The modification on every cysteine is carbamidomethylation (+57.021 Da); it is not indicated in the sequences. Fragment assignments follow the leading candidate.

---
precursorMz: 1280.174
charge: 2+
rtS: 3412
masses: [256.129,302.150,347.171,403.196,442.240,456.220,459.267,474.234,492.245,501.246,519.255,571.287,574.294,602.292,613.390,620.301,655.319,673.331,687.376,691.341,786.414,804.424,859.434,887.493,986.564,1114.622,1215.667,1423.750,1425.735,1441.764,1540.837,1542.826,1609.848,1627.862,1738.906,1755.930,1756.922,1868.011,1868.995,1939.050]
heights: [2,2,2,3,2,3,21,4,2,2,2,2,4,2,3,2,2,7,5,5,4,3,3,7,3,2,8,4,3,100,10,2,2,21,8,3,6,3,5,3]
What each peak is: 256.129 [b3-H2O], 347.171 [int. FAQ], 403.196 [b4-H2O], 442.240 [y4-NH3], 459.267 [y4], 474.234 [b5-H2O], 492.245 [b5], 574.294 [y5], 602.292 [b6-H2O], 620.301 [b6], 673.331 [b7-H2O], 687.376 [y6], 691.341 [b7], 786.414 [b8-H2O], 804.424 [b8], 887.493 [y8], 986.564 [y9], 1114.622 [y10], 1215.667 [y11], 1423.750 [y13-H2O], 1441.764 [y13], 1540.837 [y14], 1609.848 [y15-H2O], 1627.862 [y15], 1738.906 [y16-NH3], 1755.930 [y16], 1756.922 [y16 isotope], 1868.995 [y17]
Possible peptides:
* TATFAQALQSVPETQVSILDNGLR (confidence 0.99)
PTMs: none; Calculated monoisotopic mass: 2558.3340 Da; Cleavages seen: 14 of 23; From protein: Cytochrome b-c1 complex subunit 1, mitochondrial (Uqcrc1, Q9CZ13); Protein positions: 35-58; Protein's organism: Mus musculus; Measured neutral mass: 2558.333 Da; Stretches of unproven order: T1-A5, P12-E13, S17-I18, N21-R24

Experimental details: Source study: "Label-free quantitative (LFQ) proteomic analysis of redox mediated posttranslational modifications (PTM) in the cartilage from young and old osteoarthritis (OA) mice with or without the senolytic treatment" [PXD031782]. The sample under study is from Mus musculus. Sample details: strain: C57BL/6; material: knee joint cartilage; health: osteoarthritis (anterior cruciate ligament transection). Proteins were proteolysed with trypsin. The mass spectrometer was Q Exactive HF.